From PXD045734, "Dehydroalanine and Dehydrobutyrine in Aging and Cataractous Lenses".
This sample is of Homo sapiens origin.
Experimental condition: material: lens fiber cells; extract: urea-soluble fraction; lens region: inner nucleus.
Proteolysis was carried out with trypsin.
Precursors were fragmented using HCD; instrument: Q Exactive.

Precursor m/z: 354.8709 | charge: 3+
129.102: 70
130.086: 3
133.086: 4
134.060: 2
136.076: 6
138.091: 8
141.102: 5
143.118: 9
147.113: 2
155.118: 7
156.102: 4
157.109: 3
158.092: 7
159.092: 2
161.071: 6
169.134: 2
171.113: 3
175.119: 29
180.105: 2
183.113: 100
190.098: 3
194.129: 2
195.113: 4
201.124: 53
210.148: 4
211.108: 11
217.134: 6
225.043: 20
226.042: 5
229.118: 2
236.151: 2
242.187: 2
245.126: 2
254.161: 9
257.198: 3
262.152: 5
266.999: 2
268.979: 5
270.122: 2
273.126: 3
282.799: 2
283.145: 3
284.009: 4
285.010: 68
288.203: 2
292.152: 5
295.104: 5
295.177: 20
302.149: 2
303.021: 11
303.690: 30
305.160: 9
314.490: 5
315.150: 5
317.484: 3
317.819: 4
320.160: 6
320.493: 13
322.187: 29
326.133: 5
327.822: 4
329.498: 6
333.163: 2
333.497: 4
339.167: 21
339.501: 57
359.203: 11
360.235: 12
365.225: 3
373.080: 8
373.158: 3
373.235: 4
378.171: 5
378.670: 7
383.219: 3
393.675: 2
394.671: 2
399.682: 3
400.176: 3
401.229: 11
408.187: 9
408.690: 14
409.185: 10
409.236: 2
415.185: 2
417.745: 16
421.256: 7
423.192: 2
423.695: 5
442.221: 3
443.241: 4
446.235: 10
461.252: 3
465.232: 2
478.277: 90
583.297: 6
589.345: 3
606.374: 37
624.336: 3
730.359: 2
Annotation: {"175.12": "y1 +R", "322.19": "y2 +F", "421.26": "y3 +V", "478.28": "y4 +G", "606.37": "y5 +K", "303.69": "y5 2+", "360.24": "y6 2+ +I", "417.75": "y7 2+ +D", "229.12": "b2 +EV", "157.11": "y1-H2O", "158.09": "y1-NH3", "305.16": "y2-NH3", "461.25": "y4-NH3", "589.35": "y5-NH3", "295.18": "y5-NH3 2+", "409.24": "y7-NH3 2+", "211.11": "b2-H2O", "326.13": "b3-H2O", "624.34": "b6-H2O", "201.12": "a2"}
Candidate peptides:
1. EVDIKGVFR	confident
Error: +3.7 ppm | Backbone bonds with an ion: 7 of 8 | Source protein: Sorbitol dehydrogenase (SORD, Q00796) | Location: 291-299 | Species: Homo sapiens | Observed mass: 1061.591 Da | Stretches of unproven order: E1-V2